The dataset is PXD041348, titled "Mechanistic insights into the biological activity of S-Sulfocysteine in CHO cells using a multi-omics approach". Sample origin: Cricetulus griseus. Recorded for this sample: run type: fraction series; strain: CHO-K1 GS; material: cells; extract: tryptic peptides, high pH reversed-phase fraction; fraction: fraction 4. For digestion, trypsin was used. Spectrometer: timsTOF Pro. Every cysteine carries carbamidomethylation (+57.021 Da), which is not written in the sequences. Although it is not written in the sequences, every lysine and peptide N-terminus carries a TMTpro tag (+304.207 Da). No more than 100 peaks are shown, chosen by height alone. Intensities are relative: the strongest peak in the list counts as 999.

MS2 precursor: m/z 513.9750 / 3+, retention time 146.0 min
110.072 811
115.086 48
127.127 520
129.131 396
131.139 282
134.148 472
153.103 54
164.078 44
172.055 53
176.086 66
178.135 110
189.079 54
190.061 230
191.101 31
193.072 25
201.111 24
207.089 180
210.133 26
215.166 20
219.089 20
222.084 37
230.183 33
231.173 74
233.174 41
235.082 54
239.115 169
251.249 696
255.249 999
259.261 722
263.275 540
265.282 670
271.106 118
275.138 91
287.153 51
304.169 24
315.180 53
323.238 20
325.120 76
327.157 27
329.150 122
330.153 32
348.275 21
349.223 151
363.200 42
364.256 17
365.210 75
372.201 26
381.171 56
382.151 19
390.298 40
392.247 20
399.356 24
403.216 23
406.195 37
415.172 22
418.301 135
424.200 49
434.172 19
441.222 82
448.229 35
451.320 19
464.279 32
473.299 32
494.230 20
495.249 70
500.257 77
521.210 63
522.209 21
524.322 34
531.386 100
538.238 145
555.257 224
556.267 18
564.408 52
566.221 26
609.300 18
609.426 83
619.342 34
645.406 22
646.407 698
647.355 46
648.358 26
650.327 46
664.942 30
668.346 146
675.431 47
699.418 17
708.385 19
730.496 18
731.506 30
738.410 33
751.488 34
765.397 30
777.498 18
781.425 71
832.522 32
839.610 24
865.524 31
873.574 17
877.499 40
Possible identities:
* LLDLLLNHER (confident, 98%)
Mods: only the fixed ones
Monoisotopic mass: 1538.9105 Da
Precursor error: -4.8 ppm
Matched intensity: 37%
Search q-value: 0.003
Order not shown by the fragments: H8-R10
Peak labels:
441.222,y3
555.257,y4
668.346,y5
781.425,y6
418.301,b1
531.386,b2
646.407,b3
424.200,y3-NH3
538.238,y4-NH3
650.327,y5-H2O
877.499,y7-NH3
390.298,a1
110.072,H immonium
127.127,reporter
129.131,reporter
131.139,reporter
134.148,reporter